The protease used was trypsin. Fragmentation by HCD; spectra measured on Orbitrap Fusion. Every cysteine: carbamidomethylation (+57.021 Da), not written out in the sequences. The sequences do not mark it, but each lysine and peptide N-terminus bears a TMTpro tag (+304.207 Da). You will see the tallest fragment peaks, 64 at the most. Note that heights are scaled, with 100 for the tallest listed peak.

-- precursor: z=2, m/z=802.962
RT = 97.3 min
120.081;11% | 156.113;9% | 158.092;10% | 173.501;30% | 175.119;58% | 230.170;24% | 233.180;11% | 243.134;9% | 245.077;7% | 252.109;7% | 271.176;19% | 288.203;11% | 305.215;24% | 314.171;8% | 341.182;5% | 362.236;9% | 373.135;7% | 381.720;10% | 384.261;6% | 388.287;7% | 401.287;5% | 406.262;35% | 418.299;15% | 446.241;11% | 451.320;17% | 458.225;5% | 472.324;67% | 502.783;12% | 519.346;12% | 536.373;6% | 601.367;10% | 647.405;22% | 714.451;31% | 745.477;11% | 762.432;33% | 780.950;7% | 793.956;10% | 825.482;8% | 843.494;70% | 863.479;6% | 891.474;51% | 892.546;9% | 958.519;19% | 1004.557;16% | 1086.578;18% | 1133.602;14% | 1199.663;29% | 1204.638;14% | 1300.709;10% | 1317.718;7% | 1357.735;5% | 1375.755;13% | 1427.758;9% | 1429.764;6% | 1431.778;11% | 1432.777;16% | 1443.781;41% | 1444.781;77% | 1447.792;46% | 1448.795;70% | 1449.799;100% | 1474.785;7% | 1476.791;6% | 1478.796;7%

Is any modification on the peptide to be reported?
The answer is no.

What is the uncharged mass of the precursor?
First m/z − 1.00728, then × 2: 1603.909 Da.

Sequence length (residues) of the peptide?
Length: 11 residues.

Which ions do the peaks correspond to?
- y1-NH3, 158.092
- y1, 175.119
- int EI, 243.134
- int DE, 245.077
- y2-NH3, 271.176
- y2, 288.203
- whole tag, 305.215
- int IEA, 314.171
- int QDE, 373.135
- y3-NH3, 384.261
- y3, 401.287
- b1, 406.262
- y4, 472.324
- b2, 519.346
- y5, 601.367
- b3, 647.405
- y6, 714.451
- b4, 762.432
- precursor-H2O^2, 793.956
- y7-H2O, 825.482
- y7, 843.494
- a5, 863.479
- b5, 891.474
- y8, 958.519
- b6, 1004.557
- y9, 1086.578
- b7, 1133.602
- y10, 1199.663
- b8, 1204.638
- b9, 1317.718

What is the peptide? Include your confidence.
TLQDEIEAILR
Posterior probability: 99%

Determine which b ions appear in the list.
b1, b2, b3, b4, b5, b6, b7, b8 and b9.

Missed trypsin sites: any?
No missed cleavages.